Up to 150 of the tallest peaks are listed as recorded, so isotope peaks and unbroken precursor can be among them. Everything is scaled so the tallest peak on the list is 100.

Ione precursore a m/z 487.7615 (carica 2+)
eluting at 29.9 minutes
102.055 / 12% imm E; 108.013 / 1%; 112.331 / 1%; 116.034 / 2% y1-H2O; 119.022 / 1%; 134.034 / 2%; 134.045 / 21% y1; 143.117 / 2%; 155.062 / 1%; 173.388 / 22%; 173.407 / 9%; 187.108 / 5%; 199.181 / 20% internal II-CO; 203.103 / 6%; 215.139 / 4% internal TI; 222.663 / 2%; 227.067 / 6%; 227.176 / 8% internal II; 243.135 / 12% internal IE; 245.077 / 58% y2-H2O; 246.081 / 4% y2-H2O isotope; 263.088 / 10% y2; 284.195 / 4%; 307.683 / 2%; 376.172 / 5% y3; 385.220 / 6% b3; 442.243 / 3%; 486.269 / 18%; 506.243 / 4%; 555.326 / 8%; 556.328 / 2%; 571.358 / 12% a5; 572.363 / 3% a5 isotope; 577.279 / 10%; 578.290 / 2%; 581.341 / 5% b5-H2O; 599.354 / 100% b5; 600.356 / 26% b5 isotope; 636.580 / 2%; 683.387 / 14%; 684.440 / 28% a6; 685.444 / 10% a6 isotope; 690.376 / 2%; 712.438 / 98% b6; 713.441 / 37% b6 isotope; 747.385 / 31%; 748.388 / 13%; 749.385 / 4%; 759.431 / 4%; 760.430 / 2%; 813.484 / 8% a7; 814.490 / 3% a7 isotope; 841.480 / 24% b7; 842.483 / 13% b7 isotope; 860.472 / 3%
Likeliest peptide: RLDTIIED 95%
Modified residues: none | Matched intensity: 74% | From protein: 3-hydroxybutyryl-CoA dehydrogenase (fadB21, A0A0D8FYK9) | Protein positions: 102-109 | Observed mass: 973.508 Da | Order not shown by the fragments: R1-D3, T4-I5

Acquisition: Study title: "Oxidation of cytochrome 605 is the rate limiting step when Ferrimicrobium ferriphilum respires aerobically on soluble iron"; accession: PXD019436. The sample was obtained from Ferrimicrobium acidiphilum DSM 19497. Recorded for this sample: run type: fraction series; strain: DSM 19497; material: cells; fraction: basic reverse phase fraction 03. Proteins were subjected to digestion with trypsin. Instrument: Orbitrap Fusion (fragmentation by HCD).